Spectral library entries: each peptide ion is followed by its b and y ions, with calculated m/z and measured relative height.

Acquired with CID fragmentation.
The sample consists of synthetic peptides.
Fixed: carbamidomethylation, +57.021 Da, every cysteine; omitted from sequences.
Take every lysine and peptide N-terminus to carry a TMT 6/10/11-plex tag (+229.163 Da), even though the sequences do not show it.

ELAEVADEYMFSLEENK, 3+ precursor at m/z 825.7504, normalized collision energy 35
376.276; 32 "y1"
431.248; 2 "y5++"
472.297; 4 "b2"
474.764; 4 "y6++"
490.319; 56 "y2"
543.334; 32 "b3"
548.298; 6 "y7++"
613.818; 4 "y8++"
619.361; 74 "y3"
672.377; 18 "b4"
695.350; 8 "y9++"
748.404; 100 "y4"
759.871; 8 "y10++"
771.445; 26 "b5"
817.385; 12 "y11++"
842.482; 24 "b6"
852.903; 6 "y12++"
861.488; 28 "y5"
948.520; 36 "y6"
957.509; 12 "b7"
1002.477; 2 "y15++"
1059.019; 4 "y16++"
1086.552; 54 "b8"
1095.588; 16 "y7"
1226.629; 6 "y8"
1249.615; 40 "b9"
1380.655; 20 "b10"
1527.724; 14 "b11"
1614.756; 2 "b12"

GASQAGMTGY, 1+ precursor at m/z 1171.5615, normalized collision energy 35
358.229; 6 "b2"
445.261; 10 "b3"
573.319; 48 "b4"
599.249; 2 "y6"
644.357; 51 "b5"
701.378; 65 "b6"
727.308; 1 "y7"
814.340; 3 "y8"
832.418; 100 "b7"
885.377; 3 "y9"
933.466; 96 "b8"
990.488; 66 "b9"

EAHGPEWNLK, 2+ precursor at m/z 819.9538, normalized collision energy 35
359.213; 38 "b1"
376.276; 42 "y1"
430.250; 36 "b2"
489.360; 16 "y2"
536.803; 4 "y7++"
567.309; 58 "b3"
575.778; 4 "b8++"
603.403; 20 "y3"
605.333; 14 "y8++"
624.330; 28 "b4"
640.851; 14 "y9++"
721.383; 10 "b5"
789.482; 74 "y4"
850.426; 28 "b6"
918.525; 4 "y5"
1015.577; 44 "y6"
1036.505; 10 "b7"
1072.599; 100 "y7"
1150.548; 18 "b8"
1209.658; 34 "y8"
1263.632; 26 "b9"
1280.695; 24 "y9"

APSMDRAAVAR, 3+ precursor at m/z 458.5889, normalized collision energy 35
175.119; 15 "y1"
246.156; 4 "y2"
301.207; 17 "b1"
322.204; 100 "y6++"
345.224; 9 "y3"
379.717; 3 "y7++"
398.260; 4 "b2"
416.262; 21 "y4"
444.234; 31 "b6++"
445.237; 6 "y8++"
479.753; 2 "b7++"
485.292; 18 "b3"
487.299; 30 "y5"
488.753; 9 "y9++"
515.271; 17 "b8++"
537.280; 21 "y10++"
564.805; 46 "b9++"
600.324; 63 "b10++"
616.333; 12 "b4"
643.400; 2 "y6"
731.360; 36 "b5"

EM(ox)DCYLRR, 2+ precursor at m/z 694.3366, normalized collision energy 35
331.220; 7 "y2"
359.213; 12 "b1"
384.203; 3 "y5++"
441.716; 5 "y6++"
506.248; 8 "b2"
515.234; 11 "y7++"
607.367; 44 "y4"
621.275; 100 "b3"
767.398; 92 "y5"
781.306; 1 "b4"
882.425; 5 "y6"
944.369; 1 "b5"
1029.460; 7 "y7"
1057.453; 3 "b6"
1213.554; 74 "b7"

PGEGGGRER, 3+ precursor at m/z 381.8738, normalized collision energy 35
175.119; 15 "y1"
230.635; 10 "y3++"
259.146; 1 "y4++"
287.656; 2 "y5++"
304.162; 29 "y2"
316.167; 100 "y6++"
327.223; 2 "b1"
384.244; 3 "b2"
409.199; 2 "y8++"
420.730; 10 "b7++"
460.263; 2 "y3"
485.251; 36 "b8++"
513.287; 52 "b3"
570.308; 3 "b4"
627.330; 1 "b5"
631.327; 1 "y6"

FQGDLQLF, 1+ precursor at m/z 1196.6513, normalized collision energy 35
377.239; 3 "b1"
505.297; 9 "b2"
562.319; 4 "b3"
677.346; 81 "b4"
790.430; 30 "b5"
820.420; 2 "y7"
918.488; 100 "b6"
1031.572; 100 "b7"